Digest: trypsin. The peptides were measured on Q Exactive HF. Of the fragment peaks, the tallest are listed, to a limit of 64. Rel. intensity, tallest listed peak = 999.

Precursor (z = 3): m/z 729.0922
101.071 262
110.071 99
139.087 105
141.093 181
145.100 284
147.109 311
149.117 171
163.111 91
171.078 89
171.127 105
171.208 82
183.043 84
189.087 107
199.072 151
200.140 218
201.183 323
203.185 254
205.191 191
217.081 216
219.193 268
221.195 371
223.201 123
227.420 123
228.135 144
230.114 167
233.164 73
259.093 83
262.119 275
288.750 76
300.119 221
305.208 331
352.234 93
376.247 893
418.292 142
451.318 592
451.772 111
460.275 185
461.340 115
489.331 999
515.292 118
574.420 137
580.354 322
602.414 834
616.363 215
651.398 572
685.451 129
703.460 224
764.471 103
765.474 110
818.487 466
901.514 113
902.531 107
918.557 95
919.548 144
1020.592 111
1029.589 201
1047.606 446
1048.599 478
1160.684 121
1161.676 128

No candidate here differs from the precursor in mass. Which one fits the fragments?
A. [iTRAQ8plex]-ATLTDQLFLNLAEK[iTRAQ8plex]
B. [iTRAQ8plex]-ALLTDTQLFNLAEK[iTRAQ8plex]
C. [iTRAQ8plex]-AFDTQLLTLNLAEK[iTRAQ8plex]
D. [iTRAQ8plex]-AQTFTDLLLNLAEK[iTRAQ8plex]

The answer is [iTRAQ8plex]-ALLTDTQLFNLAEK[iTRAQ8plex], option B.

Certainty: 0.99
Assignments: 489.331: b2 | 376.247: b1 | 602.414: b3 | 451.318: y1 | 651.398: y3 | 818.487: b5 | 1047.606: b7 | 305.208: intact tag | 580.354: y2 | 262.119: internal FN | 101.071: immonium Q | 703.460: b4 | 217.081: internal TD | 1029.589: b7-18 | 230.114: internal TQ | 199.072: internal TD-18 | 919.548: b6 | 574.420: a3 | 685.451: b4-18 | 1160.684: b8 | 461.340: a2 | 901.514: b6-18 | 189.087: internal TD-28 | 764.471: y4